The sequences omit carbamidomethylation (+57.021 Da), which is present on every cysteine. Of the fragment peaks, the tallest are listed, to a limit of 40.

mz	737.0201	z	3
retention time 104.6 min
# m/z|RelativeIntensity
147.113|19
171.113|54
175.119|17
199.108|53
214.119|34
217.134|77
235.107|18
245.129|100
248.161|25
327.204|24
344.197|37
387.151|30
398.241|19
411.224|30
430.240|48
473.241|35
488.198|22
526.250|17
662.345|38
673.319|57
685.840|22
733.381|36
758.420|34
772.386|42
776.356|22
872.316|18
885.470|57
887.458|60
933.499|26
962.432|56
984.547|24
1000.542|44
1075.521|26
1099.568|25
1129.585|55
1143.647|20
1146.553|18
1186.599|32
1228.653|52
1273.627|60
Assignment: YKECCMPPPLSLAETSAVR
Match probability: 0.90
Theoretical neutral mass: 2208.0377 Da
Bonds covered: 6 of 18
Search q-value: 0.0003
Protein's organism: Rattus norvegicus
Observed mass: 2208.038 Da
Residues the ladder does not order: Y1-M6, P9-L10, S11-L12, E14-V18
Assigned peaks:
175.12,y1
662.35,y6
733.38,y7
872.32,b6
933.50,y9
1143.65,y11
Looks chimeric with: TPSSDVLVFDYTK (2+), giving y1 147.11, b2 199.11, y2 248.16, y3 411.22, b5 488.20, y4 526.25, y5 673.32, y6 772.39, y7 885.47, y9 1099.57, y10 1186.60, y11 1273.63

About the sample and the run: The sample comes from Rattus norvegicus. Sample details: strain: Sprague-Dawley; material: liver; treatment: none (standard diet alone); dose: 0 mg/kg body weight; medium: standard diet; time: 12 weeks. Digestion protease: trypsin. How were the spectra acquired? On Q Exactive, using HCD.